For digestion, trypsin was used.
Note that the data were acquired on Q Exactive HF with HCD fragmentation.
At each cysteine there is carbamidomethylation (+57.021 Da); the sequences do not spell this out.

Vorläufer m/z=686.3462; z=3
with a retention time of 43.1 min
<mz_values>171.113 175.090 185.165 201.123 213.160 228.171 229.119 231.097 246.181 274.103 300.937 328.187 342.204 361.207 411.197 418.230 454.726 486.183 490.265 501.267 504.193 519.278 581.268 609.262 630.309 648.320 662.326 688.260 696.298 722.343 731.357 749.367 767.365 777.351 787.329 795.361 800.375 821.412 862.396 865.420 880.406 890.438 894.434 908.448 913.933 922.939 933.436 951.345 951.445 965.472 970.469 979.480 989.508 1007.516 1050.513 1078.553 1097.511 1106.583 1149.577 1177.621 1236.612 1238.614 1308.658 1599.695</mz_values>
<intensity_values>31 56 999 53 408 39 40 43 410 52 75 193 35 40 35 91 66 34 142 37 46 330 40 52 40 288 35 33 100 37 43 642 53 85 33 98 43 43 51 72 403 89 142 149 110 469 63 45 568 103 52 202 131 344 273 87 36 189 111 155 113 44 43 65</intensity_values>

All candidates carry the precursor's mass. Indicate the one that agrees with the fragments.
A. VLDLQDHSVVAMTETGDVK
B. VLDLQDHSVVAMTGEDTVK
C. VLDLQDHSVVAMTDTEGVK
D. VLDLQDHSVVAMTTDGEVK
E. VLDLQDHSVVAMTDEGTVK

VLDLQDHSVVAMTETGDVK, labeled A.

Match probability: 0.99
Assignments: 185.165 -> a2, 749.367 -> y7, 951.445 -> y9, 922.939 -> y17++, 246.181 -> y2, 213.160 -> b2, 880.406 -> y8, 1007.516 -> b9, 519.278 -> y5, 648.320 -> y6, 1050.513 -> y10, 979.480 -> y18++, 328.187 -> b3, 1106.583 -> b10, 1177.621 -> b11, 908.448 -> b8, 989.508 -> b9-H2O, 1236.612 -> y12, 1149.577 -> y11, 913.933 -> y17-H2O++, 418.230 -> y4, 890.438 -> b8-H2O, 865.420 -> y16++, 454.726 -> b8++, 933.436 -> y9-H2O, 201.123 -> internal LD-CO, 274.103 -> internal TGD, 970.469 -> y18-H2O++, 862.396 -> y8-H2O, 731.357 -> y7-H2O, 1308.658 -> b12, 821.412 -> b7, 231.097 -> internal TE, 800.375 -> y15-NH3++, 630.309 -> y6-H2O, 361.207 -> y3, 229.119 -> internal LD, 228.171 -> y2-H2O, 501.267 -> y5-H2O, 342.204 -> internal LDL, 171.113 -> internal VA